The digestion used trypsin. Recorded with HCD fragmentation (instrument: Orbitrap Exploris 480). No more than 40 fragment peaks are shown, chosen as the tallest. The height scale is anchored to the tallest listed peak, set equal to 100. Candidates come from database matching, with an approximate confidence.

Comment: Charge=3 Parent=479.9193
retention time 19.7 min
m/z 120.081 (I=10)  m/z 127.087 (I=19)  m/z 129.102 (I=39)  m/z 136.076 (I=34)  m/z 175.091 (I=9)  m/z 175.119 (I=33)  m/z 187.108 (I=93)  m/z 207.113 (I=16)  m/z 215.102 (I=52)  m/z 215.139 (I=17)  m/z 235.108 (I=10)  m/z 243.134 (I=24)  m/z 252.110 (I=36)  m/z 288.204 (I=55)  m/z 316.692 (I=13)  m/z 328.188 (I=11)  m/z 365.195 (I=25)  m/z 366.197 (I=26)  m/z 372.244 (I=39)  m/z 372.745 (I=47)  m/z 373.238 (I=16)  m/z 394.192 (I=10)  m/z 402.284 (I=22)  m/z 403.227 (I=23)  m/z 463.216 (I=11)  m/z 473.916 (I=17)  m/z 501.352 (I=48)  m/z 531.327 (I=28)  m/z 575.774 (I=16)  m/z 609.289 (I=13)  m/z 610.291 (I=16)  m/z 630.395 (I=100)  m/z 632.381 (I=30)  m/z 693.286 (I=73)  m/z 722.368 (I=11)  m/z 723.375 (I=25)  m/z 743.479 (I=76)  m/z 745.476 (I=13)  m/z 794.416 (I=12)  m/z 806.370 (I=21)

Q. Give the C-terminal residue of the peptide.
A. Arginine [R].

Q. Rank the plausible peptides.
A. ERYEDLTKDLR
Confidence in the match: very high, 99%
Not ruled out: none

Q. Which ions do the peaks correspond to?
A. y1 +R (175.12); y2 +L (288.20); y3 +D (403.23); y4 +K (531.33); y5^2 +T (316.69); y6^2 +L (373.24); b5 (693.29); b6 +L (806.37); b9^2 +TKD (575.77); precursor-H2O^3 (473.92); imm(Y) (136.08)

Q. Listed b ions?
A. b5, b6 and b9.

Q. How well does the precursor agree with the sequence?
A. We calculate m/z 479.9159, so the error is +7.0 ppm.

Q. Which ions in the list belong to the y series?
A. y1, y2, y3, y4, y5 and y6.

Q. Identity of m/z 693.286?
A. For m/z 693.286, the assignment is b5: the first 5 residues (ERYED), charge 1+.